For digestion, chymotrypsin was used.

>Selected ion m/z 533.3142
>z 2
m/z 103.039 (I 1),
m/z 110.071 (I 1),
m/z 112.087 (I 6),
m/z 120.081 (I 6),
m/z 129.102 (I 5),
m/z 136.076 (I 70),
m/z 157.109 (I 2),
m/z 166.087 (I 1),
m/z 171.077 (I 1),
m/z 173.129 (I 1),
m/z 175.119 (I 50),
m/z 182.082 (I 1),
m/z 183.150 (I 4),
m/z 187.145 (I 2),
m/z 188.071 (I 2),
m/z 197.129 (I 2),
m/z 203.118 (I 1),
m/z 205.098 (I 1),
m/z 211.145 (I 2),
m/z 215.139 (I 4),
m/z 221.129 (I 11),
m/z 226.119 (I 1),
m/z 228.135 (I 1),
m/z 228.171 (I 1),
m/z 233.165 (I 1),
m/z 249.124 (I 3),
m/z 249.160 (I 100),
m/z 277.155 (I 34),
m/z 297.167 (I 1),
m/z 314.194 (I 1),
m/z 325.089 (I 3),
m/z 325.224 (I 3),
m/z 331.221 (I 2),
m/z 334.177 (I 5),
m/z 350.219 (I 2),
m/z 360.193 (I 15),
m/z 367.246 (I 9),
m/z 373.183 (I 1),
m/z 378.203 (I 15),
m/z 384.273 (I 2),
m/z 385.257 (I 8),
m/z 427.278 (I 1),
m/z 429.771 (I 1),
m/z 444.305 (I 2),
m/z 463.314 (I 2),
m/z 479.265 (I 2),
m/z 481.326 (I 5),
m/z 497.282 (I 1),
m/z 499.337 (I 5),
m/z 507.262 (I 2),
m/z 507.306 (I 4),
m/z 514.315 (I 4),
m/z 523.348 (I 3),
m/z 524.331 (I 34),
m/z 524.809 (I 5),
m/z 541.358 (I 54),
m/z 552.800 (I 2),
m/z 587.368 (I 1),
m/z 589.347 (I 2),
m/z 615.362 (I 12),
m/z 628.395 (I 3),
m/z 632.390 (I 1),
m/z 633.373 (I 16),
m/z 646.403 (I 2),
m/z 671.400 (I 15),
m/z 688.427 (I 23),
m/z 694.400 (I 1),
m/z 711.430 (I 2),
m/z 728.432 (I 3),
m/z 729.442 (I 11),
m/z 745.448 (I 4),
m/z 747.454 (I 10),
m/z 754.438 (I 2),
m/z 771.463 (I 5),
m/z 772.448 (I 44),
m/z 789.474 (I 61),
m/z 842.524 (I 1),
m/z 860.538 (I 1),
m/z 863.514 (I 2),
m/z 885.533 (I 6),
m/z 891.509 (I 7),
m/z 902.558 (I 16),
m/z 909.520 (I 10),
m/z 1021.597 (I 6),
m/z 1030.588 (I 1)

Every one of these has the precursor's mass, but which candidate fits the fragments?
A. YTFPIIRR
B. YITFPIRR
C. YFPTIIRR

Answer: B
Matches among the b and y ions: 5 for A, 10 for B and 5 for C.

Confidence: very high
Peak labels:
y1 +R: 175.119
y2 +R: 331.221
y3 +I: 444.305
y4 +P: 541.358
y5 +F: 688.427
y6 +T: 789.474
y7 +I: 902.558
b2 +YI: 277.155
b3 +T: 378.203
b7: 891.509
y1-H2O: 157.109
y2-NH3: 314.194
y3-NH3: 427.278
y4-H2O: 523.348
y4-NH3: 524.331
y5-NH3: 671.400
y6-H2O: 771.463
y6-NH3: 772.448
y7-NH3: 885.533
b3-H2O: 360.193
b4-H2O: 507.262
a2: 249.160
a7: 863.514
PI-CO internal: 183.150
IT-CO internal: 187.145
IT-H2O internal: 197.129
PI internal: 211.145
IT internal: 215.139
TF-CO internal: 221.129
TF internal: 249.124
PIR internal: 367.246
FPIR internal: 514.315
imm(R-NH3): 112.087
imm(F): 120.081
imm(Y): 136.076